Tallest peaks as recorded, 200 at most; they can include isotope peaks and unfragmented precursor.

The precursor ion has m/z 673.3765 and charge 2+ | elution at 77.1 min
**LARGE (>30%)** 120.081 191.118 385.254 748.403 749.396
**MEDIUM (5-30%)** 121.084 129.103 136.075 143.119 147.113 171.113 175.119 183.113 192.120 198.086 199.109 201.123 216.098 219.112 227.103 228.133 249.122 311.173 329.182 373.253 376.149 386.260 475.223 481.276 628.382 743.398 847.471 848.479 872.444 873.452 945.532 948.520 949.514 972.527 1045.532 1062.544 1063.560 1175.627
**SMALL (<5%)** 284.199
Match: AVINTVPYDVVR 99%
Elemental formula: C61H100N16O18; Theoretical neutral mass: 1344.7402 Da; Mass error: -1.3 ppm; Explained intensity: 55%; Bonds covered: 7 of 11; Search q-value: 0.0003; Source protein: Trimethyllysine dioxygenase, mitochondrial (Tmlhe, Q91ZW6); Residues: 339-350; Neutral mass: 1344.738 Da; Order taken from the database: A1-V2, P7-D9
Peak annotations:
m/z 175.119: y1
m/z 373.253: y3
m/z 748.403: y6
m/z 847.471: y7
m/z 948.520: y8
m/z 1062.544: y9
m/z 1175.627: y10
m/z 171.113: b2
m/z 284.199: b3
m/z 1045.532: y9-NH3
m/z 481.276: b5-H2O
m/z 143.119: a2
m/z 183.113: int TV-H2O
m/z 198.086: int NT-H2O
m/z 201.123: int TV
m/z 216.098: int NT
m/z 228.133: int IN
m/z 311.173: int INT-H2O
m/z 329.182: int INT
m/z 376.149: int PYD
m/z 136.075: imm(Y)
m/z 848.479: y7 iso1

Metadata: Biological source: Rattus norvegicus. Sample details: material: neonatal cardiomyocyte and sympathetic neuron co-culture cells; treatment: co-culture with sympathetic stellate neurons. Digestion of the proteins employed trypsin. Instrument for these spectra: Q Exactive.